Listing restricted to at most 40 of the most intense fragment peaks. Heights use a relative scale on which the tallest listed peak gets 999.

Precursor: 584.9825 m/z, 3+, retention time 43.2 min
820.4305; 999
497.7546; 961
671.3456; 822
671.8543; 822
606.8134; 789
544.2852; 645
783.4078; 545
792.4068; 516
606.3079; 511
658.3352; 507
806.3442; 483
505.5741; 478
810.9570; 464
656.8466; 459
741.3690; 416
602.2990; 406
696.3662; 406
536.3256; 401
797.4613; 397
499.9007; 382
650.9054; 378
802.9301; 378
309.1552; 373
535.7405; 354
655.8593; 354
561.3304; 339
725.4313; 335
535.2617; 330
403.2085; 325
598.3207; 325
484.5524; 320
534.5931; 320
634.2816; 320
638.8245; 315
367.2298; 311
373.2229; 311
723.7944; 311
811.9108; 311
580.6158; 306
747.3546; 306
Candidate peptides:
1) IGQLFSITTSVESDKK 0.90
Elemental formula: C77H129N19O27 | Calculated mass: 1751.9305 Da | Error: -2.8 ppm | Explained intensity: 26% | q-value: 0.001 | Order taken from the database: G2-L4, F5-I7, S10-V11, E12-K16
Interpreted peaks:
606.3079 → y5+
792.4068 → y7+
497.7546 → y9++
671.3456 → y12++
820.4305 → y15++
783.4078 → y14-NH3++
811.9108 → y15-NH3++

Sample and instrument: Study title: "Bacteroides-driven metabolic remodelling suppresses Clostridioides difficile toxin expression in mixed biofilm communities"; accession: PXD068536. The material is from Phocaeicola dorei CL02T00C15. Biofilms in SAB+ medium under anaerobic conditions; tryptic digestion; label-free nanoLC (C18 PepSep) coupled to timsTOF Pro in DDA-PASEF mode. Sample details: strain: CL02T00C15; medium: SAB+ broth. Protease for the digest: trypsin. Data were collected on timsTOF Pro.